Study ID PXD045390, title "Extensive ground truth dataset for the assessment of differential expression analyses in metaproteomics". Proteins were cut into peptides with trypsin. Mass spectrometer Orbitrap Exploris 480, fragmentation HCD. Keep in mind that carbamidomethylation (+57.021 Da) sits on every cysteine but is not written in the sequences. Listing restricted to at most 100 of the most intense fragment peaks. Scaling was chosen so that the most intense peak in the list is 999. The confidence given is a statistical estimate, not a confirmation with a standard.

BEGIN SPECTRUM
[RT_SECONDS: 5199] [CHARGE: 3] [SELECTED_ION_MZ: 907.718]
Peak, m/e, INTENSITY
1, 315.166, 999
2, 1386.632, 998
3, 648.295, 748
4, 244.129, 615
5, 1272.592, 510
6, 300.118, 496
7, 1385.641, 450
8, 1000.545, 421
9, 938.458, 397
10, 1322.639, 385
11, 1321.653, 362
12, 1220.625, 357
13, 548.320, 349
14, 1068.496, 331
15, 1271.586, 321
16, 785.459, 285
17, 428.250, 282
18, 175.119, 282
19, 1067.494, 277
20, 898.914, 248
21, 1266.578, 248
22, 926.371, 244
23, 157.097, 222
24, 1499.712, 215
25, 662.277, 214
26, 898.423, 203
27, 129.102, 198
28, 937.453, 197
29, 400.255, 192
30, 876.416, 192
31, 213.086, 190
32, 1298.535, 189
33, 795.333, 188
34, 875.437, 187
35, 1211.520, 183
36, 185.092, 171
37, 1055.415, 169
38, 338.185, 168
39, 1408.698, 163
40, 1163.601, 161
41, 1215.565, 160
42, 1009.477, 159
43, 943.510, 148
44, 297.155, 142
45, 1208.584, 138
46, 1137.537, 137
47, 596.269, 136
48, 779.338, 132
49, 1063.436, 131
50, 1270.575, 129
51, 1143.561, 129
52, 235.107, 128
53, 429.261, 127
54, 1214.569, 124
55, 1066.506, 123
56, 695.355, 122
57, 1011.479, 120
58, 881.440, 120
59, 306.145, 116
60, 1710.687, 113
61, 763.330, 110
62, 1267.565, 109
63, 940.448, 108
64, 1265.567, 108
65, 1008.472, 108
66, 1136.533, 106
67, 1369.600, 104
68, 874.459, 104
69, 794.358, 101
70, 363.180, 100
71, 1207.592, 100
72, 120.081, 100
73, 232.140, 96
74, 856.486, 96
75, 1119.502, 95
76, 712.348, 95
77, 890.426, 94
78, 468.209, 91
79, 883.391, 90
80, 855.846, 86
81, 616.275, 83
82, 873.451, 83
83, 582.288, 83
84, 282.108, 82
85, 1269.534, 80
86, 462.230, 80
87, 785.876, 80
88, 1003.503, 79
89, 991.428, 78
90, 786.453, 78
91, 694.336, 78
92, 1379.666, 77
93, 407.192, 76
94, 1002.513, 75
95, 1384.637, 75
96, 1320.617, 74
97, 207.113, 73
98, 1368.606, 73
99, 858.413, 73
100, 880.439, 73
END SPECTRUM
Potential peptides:
- SPDPAQSEAKPEADGWEM(ox)MPGMMGR [tentative]
- SPDPAQSEAKPEADGWEMM(ox)PGMMGR [tentative]
Fragment annotation (top candidate):
175.12: y1
232.14: y2
363.18: y3
648.30: y6
779.34: y7
926.37: y8
1055.42: y9
1298.54: y11
1710.69: y15
855.85: y15^2
1063.44: y19^2
1211.52: y22^2
185.09: b2
300.12: b3
468.21: b5
596.27: b6
883.39: b9
1011.48: b10
282.11: b3-18
157.10: a2
297.16: internal-PAQ
Looks chimeric with: SGVAINGFEGGQM(ox)PIYR/2 at m/z 906.44, with b3 244.13, b4 315.17, y2 338.19, b5 428.25, y4 548.32, y5 695.36, y7 880.44, y8 937.45, y9 1066.51, y12 1384.64